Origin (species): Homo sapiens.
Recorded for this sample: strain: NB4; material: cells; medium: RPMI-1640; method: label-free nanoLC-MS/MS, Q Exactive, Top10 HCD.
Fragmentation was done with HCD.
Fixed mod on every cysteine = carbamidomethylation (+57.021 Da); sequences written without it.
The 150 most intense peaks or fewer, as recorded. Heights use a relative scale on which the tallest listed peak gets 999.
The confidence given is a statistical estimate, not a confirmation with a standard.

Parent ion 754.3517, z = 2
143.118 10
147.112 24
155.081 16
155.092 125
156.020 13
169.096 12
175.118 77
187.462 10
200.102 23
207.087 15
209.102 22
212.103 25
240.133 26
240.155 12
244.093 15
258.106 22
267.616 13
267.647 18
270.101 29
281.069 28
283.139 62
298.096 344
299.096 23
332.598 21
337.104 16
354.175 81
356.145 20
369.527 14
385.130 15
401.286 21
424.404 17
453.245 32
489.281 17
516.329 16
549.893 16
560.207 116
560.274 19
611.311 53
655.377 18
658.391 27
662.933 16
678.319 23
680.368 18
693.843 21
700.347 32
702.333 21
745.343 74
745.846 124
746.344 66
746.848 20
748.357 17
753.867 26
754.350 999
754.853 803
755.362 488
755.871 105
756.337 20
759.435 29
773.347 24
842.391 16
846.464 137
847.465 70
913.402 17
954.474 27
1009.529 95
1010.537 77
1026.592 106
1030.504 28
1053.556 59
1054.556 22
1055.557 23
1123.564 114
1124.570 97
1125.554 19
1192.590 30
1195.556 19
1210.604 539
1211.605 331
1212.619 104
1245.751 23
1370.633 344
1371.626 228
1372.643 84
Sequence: HCSNYSTQELLR (99%)
Formula: C62H98N20O22S; Theoretical neutral mass: 1506.6885 Da; Mass error: +0.2 ppm; Explained intensity: 69%; Cleavages seen: 9 of 11; Observed mass: 1506.689 Da; Order taken from the database: Q8-E9
Fragment assignments:
- 175.118: y1
- 258.106: int(QE)
- 270.101: a2
- 298.096: b2
- 299.096: b2 13C
- 385.130: b3
- 401.286: y3
- 658.391: y5
- 745.343: parent-H2O²⁺
- 745.846: parent-H2O²⁺ 13C
- 746.344: parent-H2O²⁺ 13C2
- 746.848: parent-H2O²⁺ 13C3
- 754.350: parent²⁺
- 754.853: parent²⁺ 13C
- 759.435: y6
- 846.464: y7
- 847.465: y7 13C
- 1009.529: y8
- 1010.537: y8 13C
- 1123.564: y9
- 1124.570: y9 13C
- 1192.590: y10-H2O
- 1210.604: y10
- 1211.605: y10 13C
- 1212.619: y10 13C2
- 1370.633: y11
- 1371.626: y11 13C